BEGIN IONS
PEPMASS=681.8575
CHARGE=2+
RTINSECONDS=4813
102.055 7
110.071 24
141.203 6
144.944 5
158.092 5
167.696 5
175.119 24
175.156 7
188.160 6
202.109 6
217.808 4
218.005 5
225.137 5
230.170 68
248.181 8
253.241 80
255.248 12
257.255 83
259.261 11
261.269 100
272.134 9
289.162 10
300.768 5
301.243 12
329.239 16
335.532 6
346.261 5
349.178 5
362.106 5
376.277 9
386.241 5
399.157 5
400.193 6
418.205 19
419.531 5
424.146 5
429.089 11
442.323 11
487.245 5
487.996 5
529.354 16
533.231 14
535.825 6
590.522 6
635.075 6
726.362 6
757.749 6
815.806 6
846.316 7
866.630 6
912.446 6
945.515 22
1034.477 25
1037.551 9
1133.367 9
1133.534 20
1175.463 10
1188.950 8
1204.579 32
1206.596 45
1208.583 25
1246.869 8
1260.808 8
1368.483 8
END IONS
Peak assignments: {"175.119": "y1 +R", "289.162": "y2 +N", "418.205": "y3 +E", "533.231": "y4 +D", "1034.477": "y9", "329.239": "b1 +[+229.1629]-V", "442.323": "b2 +I", "529.354": "b3 +S", "945.515": "b7", "158.092": "y1-NH3", "272.134": "y2-NH3", "400.193": "y3-H2O", "301.243": "a1", "102.055": "immonium E", "230.170": "cleaved tag"}
ID: [+229.1629]-VISVSDDENR, probability 99%
Mods: a TMT 6/10/11-plex tag on the N-terminus
Elemental formula: C53[13C]4H96N15[15N]O22
Theoretical neutral mass: 1361.6990 Da
Precursor error: +1.1 ppm
Share of listed intensity explained: 28%
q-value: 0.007
Neutral mass: 1361.700 Da
Order taken from the database: V4-D6

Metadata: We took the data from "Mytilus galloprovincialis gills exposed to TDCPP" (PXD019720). Species of origin: Mytilus galloprovincialis. Experimental condition: run type: fraction series; material: gills; mixed conditions: control, solvent control (acetone) and TDCPP 10 µg/L at 7 and 28 days; extract: high pH reversed-phase peptide fraction; fraction: fraction 1. Peptides were produced with trypsin as the protease. The spectra were recorded on LTQ Orbitrap Elite.